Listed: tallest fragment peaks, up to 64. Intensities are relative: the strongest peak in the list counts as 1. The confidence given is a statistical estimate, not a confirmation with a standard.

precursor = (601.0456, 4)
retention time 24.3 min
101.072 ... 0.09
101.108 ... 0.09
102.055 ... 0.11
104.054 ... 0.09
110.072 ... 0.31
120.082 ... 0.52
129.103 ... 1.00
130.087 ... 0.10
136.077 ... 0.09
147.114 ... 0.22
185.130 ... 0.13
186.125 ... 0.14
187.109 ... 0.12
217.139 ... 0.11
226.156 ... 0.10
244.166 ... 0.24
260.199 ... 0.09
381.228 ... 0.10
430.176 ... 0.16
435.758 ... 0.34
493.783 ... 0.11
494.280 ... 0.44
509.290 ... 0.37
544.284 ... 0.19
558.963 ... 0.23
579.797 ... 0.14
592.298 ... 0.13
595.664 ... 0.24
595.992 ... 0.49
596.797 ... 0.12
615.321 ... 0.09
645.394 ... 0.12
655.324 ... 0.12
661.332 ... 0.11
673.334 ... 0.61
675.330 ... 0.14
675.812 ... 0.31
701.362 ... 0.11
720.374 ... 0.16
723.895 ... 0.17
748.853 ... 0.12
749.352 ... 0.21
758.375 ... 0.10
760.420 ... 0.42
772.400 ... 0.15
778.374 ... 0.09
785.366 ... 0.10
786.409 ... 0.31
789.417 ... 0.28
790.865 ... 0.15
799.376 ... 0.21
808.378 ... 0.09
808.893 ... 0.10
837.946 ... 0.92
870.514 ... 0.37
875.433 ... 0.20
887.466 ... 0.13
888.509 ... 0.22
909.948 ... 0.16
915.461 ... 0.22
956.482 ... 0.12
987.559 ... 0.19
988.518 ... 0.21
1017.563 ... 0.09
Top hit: QDGPGKPSRWEEFTIEYHPK (90%)
Mods: none | Calculated mass: 2400.1499 Da | Precursor error: +1.4 ppm | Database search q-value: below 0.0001 | Organism: Acididesulfobacillus acetoxydans
Labelled peaks:
mz,ion
101.072,a1
101.108,Imm-K
102.055,Imm-E
110.072,Imm-H
120.082,Imm-F
129.103,y1-H2O
130.087,y1-NH3
136.077,Imm-Y
147.114,y1
226.156,y2-H2O
244.166,y2
381.228,y3
430.176,int EYH
544.284,y4
596.797,prec-NH3^4
655.324,y5-H2O
673.334,y5
675.812,b12-NH3^2
748.853,b13-H2O^2
749.352,b8-H2O
758.375,y19^3
785.366,int PSRWEE
786.409,y6
799.376,b14-H2O^2
808.378,b14^2
808.893,y12-H2O^2
887.466,y7
909.948,y14^2

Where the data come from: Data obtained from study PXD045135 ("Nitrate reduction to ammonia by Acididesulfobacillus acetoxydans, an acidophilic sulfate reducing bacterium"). The sample comes from Acididesulfobacillus acetoxydans. Conditions of this sample: strain: DSM 29876; material: cells; medium: anoxic basal medium with glycerol and yeast extract; time: mid-exponential phase; treatment: nitrate as electron acceptor (20 mM nitrate). Protease for the digest: trypsin. Spectra were recorded on Orbitrap Exploris 480 using HCD fragmentation.